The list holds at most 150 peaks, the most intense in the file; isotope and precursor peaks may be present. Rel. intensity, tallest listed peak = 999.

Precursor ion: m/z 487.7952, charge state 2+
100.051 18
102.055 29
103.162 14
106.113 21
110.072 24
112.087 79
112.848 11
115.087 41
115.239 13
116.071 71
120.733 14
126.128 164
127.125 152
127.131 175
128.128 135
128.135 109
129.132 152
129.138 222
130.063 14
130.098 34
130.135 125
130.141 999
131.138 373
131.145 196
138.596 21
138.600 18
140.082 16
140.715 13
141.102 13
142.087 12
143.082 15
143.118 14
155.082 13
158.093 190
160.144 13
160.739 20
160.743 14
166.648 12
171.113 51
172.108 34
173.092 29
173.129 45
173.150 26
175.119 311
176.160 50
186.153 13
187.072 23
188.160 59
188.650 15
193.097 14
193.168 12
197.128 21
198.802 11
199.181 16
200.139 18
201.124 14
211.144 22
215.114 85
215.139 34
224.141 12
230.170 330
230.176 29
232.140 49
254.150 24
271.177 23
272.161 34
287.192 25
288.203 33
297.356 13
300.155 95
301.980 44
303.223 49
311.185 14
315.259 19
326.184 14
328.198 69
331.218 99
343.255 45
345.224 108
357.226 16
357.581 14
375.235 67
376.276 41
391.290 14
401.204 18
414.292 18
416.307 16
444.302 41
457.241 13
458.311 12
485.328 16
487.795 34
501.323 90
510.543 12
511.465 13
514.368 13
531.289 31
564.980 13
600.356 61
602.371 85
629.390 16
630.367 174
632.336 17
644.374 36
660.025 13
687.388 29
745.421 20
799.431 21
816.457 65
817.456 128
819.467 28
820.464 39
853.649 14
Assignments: Imm-R-NH3 at 112.09, reporter ion at 126.13, reporter ion at 127.13, reporter ion at 127.13, reporter ion at 128.13, reporter ion at 128.14, reporter ion at 129.13, reporter ion at 129.14, reporter ion at 130.14, reporter ion at 130.14, reporter ion at 131.14, reporter ion at 131.15, y1-NH3+ at 158.09, y1+ at 175.12, intact tag at 230.17, y2-NH3+ at 271.18, y2+ at 288.20, a1+ at 315.26, b1+ at 343.26, y3-H2O+ at 357.23, y3+ at 375.24, b2+ at 414.29, b3+ at 485.33, parent++ at 487.80, b4+ at 600.36, y6+ at 632.34, b5+ at 687.39
Putative IDs:
1) [+229.1629]-IAADSLR	0.95
Elemental formula: C39[13C]4H76N11[15N]O13
Calculated monoisotopic mass: 973.5759 Da
Error: -0.1 ppm
Cleavages seen: 6 of 6
Neutral mass: 973.576 Da
Stretches of unproven order: none

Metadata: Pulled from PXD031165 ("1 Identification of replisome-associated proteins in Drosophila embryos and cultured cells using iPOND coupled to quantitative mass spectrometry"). Sample: Drosophila melanogaster. Sample conditions: material: whole embryos; time: 3-5 h after egg laying (post-MZT); extract: iPOND streptavidin pull-down of EdU-labelled nascent chromatin; multiplexed conditions: EdU pulse and thymidine chase replicates. The protein sample was treated with trypsin for digestion. For these spectra the fragmentation method was HCD.